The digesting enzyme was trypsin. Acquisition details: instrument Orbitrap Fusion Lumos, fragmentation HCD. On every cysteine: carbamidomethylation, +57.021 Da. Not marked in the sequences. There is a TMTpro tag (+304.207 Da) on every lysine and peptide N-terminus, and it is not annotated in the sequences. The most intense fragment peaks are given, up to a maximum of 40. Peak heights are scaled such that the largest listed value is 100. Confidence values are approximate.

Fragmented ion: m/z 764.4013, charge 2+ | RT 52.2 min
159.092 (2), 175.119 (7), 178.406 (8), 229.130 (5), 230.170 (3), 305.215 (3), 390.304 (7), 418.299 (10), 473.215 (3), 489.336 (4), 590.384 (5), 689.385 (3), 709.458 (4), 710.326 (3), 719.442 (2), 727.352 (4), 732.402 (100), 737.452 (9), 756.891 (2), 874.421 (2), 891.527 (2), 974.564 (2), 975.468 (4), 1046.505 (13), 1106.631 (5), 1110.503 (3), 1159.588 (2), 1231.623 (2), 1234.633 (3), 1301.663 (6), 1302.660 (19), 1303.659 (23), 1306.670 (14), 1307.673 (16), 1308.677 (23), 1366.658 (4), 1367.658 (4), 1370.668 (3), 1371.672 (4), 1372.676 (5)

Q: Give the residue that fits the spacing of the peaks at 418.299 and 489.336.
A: They sit 71.037 apart, and that matches alanine (A) (residue mass 71.037).

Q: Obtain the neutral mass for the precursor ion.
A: M = (m/z − 1.00728) × 2 = 1526.788 Da.

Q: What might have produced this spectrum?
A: IATFPGM[+15.9949]WER
Conf.: 99%
Could also be: nothing close

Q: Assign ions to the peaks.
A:
159.092  imm(W)
175.119  y1
305.215  intact tag
390.304  a1
418.299  b1
473.215  y3-NH3
489.336  b2
590.384  b3
709.458  a4
719.442  b4-H2O
727.352  y6-CH4SO
732.402  precursor-CH4SO++
737.452  b4
874.421  y7-CH4SO
891.527  b6
974.564  b7-CH4SO
975.468  y8-CH4SO
1046.505  y9-CH4SO
1110.503  y9

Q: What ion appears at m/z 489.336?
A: m/z 489.336, ion b2, the first 2 residues (IA), charge 1+.